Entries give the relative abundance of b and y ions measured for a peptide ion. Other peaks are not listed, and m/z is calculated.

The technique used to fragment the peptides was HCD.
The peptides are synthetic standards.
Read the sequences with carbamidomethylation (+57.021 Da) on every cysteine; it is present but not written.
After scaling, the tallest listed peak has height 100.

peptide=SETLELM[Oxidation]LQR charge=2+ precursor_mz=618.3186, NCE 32
175.119 17 y1
217.082 92 b2
303.178 15 y2
318.130 39 b3
416.262 20 y3
431.214 4 b4
563.297 31 y4
676.381 67 y5
805.424 100 y6
918.508 36 y7
1019.555 39 y8

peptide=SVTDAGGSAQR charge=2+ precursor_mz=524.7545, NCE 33
175.119 8 y1
187.108 41 b2
288.155 9 b3
323.667 5 y7++
374.215 7 y3
461.247 6 y4
474.219 6 b5
518.268 24 y5
575.290 100 y6
646.327 79 y7
761.354 64 y8
862.401 93 y9

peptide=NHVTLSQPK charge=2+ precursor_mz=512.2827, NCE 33
147.113 18 y1
244.166 76 y2
252.109 100 b2
351.178 32 b3
372.224 3 y3
452.225 7 b4
455.261 15 y8++
459.256 13 y4
565.309 6 b5
572.340 9 y5
652.341 6 b6
673.388 54 y6
772.456 42 y7
780.400 3 b7

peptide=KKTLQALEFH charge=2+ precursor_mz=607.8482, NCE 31
156.077 100 y1
257.197 33 b2
303.145 55 y2
358.245 4 b3
432.188 15 y3
471.329 7 b4
543.801 25 y9++
545.272 11 y4
616.309 20 y5
670.425 4 b6
744.367 12 y6
783.509 12 b7
857.452 18 y7
912.551 27 b8
958.499 54 y8
1059.620 27 b9
1086.594 17 y9